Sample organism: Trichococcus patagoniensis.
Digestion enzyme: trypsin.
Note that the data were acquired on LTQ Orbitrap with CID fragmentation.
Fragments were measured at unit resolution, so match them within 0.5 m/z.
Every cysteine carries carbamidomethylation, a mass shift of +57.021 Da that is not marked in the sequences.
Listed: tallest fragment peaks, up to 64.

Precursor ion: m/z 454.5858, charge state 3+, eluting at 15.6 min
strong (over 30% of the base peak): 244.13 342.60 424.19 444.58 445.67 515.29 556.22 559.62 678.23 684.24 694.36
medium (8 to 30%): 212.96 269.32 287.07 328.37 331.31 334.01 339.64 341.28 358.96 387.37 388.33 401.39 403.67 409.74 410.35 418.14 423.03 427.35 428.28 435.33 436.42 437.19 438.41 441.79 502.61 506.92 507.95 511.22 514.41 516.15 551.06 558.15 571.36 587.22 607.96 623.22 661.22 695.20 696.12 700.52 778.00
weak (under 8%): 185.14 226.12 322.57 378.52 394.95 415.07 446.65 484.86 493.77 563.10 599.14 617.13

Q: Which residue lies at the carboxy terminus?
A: Lysine, symbol K.

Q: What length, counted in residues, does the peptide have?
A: Peptide length = 12 residues.

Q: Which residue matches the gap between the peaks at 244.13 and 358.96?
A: The two peaks differ by 114.83; this matches aspartate (D), residue mass 115.03.

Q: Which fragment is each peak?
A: 226.12 (y2-H2O) | 244.13 (y2) | 339.64 (y6²⁺) | 341.28 (b3) | 342.60 (b6²⁺) | 358.96 (y3) | 403.67 (y7²⁺) | 415.07 (b7-H2O²⁺) | 424.19 (b7²⁺) | 511.22 (y9²⁺) | 515.29 (y5) | 516.15 (y5 M+1) | 556.22 (b5) | 559.62 (b10²⁺) | 617.13 (y11²⁺) | 678.23 (y6) | 684.24 (b6)

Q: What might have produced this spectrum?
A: KVISQQYGVDPK
Match confidence: near certain

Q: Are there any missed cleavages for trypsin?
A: The count is 1, after K1.